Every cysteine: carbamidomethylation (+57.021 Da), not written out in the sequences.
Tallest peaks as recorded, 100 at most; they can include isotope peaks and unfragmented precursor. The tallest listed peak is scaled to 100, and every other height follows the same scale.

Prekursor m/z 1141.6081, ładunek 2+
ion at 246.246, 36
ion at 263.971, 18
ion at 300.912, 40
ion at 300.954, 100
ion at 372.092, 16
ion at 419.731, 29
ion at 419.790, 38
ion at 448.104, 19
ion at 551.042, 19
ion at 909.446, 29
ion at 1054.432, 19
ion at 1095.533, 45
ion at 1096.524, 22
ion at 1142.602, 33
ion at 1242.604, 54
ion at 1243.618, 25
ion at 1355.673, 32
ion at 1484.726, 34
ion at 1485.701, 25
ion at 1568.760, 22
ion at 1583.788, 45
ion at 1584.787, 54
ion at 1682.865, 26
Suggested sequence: LLTNSAVVEIFWEQSSSIMK (0.90)
Modifications: none; Mass error: +15.4 ppm; Share of listed intensity explained: 44%; Backbone bonds with an ion: 7 of 19; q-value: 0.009; From protein: DUF2187 domain-containing protein (RAK27_06160, A0AAW9K4Q1); Organism: Carnobacterium maltaromaticum; Observed mass: 2281.202 Da
Fragment matches: 909.446: y8, 1095.533: y9, 1242.604: y10, 1243.618: y10 isotope, 1355.673: y11, 1484.726: y12, 1583.788: y13, 1584.787: y13 isotope, 1682.865: y14

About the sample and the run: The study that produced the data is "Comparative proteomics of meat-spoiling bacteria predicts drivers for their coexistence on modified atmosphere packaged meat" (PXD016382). Recorded for this sample: material: bacterial cells; medium: meat simulation medium; time: exponential growth phase. Digestion: trypsin. The measurements used Q Exactive HF-X as the mass spectrometer and HCD for fragmentation.